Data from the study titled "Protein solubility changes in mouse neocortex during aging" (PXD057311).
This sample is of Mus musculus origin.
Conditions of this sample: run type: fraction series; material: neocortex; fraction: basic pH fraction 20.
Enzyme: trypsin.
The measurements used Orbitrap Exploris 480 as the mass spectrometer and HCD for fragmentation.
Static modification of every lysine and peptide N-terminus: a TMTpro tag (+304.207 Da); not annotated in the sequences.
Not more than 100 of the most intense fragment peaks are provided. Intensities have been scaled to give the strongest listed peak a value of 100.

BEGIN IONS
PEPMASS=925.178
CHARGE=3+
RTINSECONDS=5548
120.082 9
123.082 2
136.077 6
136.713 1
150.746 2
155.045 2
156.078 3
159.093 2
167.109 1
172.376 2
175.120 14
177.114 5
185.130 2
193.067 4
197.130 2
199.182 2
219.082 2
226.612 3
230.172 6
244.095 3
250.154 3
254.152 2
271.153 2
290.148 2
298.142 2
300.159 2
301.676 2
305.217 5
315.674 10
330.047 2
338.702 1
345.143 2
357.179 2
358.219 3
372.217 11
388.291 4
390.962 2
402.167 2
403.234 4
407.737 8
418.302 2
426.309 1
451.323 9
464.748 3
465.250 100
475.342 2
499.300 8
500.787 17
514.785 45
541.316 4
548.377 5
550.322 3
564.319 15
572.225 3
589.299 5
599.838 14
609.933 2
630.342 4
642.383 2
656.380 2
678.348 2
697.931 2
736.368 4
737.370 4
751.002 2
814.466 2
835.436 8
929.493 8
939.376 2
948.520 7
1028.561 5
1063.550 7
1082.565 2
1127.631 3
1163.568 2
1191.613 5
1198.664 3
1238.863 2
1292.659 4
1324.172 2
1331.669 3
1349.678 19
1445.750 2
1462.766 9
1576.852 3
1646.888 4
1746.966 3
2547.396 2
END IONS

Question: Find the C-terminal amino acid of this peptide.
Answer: Arginine (R)

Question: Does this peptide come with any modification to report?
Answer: Nope.

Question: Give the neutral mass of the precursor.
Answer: Neutral mass = 3 × (m/z − 1.00728) = 2772.512 Da.

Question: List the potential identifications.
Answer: GHMLADVVAIIGTQDIVFGEIDR
P(correct): 0.99
Other contenders: nothing close

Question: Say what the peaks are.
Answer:
120.082,imm F
175.120,y_1
185.130,int. LA
244.095,int. QD
250.154,b_2(2+)
290.148,y_2
300.159,int. LAD
305.217,cleaved tag
315.674,b_3(2+)
345.143,int. TQD
357.179,int. QDI
372.217,b_4(2+)
402.167,int. GTQD
403.234,y_3
407.737,b_5(2+)
465.250,b_6(2+)
499.300,b_2
514.785,b_7(2+)
564.319,b_8(2+)
589.299,y_5
599.838,b_9(2+)
630.342,b_3
656.380,b_10(2+)
736.368,y_6
814.466,b_5
835.436,y_7
929.493,b_6
948.520,y_8
1028.561,b_7
1063.550,y_9
1127.631,b_8
1191.613,y_10
1198.664,b_9
1292.659,y_11
1331.669,y_12-H2O
1349.678,y_12
1445.750,y_13-NH3
1462.766,y_13
1646.888,y_15